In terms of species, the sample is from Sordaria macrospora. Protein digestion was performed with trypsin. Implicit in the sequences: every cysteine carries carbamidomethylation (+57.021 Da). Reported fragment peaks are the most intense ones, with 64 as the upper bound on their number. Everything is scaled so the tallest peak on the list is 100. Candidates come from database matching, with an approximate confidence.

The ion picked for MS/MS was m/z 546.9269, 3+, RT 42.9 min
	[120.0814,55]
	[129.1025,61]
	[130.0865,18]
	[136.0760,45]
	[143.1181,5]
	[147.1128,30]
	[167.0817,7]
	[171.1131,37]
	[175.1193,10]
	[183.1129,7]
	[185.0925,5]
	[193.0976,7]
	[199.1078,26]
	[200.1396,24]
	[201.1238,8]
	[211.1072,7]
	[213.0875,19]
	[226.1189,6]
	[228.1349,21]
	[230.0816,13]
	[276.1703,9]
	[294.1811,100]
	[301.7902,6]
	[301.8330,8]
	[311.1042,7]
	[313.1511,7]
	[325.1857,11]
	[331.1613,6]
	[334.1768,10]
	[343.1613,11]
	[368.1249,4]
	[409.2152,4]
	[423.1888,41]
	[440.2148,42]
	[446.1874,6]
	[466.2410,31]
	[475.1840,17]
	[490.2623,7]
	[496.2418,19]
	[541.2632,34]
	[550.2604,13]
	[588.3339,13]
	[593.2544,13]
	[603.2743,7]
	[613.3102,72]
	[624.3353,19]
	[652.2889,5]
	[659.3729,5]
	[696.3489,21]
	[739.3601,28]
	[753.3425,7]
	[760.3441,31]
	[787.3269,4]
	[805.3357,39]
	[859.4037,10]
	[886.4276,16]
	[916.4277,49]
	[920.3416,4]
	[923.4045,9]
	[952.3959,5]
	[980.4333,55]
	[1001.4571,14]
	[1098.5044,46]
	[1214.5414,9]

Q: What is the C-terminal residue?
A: K, that is, lysine.

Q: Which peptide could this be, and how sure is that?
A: TPNLDPDFDKSDFK
Estimated confidence: 99%
Not ruled out: n/a

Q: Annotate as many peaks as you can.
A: y1 (147.1128), y2 (294.1811), y4 (496.2418), y5 (624.3353), y6 (739.3601), y7 (886.4276), y8 (1001.4571), y9 (1098.5044), b2 (199.1078), b3 (313.1511), b5 (541.2632), b7 (753.3425), y1-H2O (129.1025), y1-NH3 (130.0865), y2-H2O (276.1703), a2 (171.1131), PNL internal (325.1857), DKS internal (331.1613), NLD internal (343.1613), PNLD internal (440.2148), DKSD internal (446.1874), DPDF internal (475.1840), PDFDK internal (603.2743), F immonium (120.0814)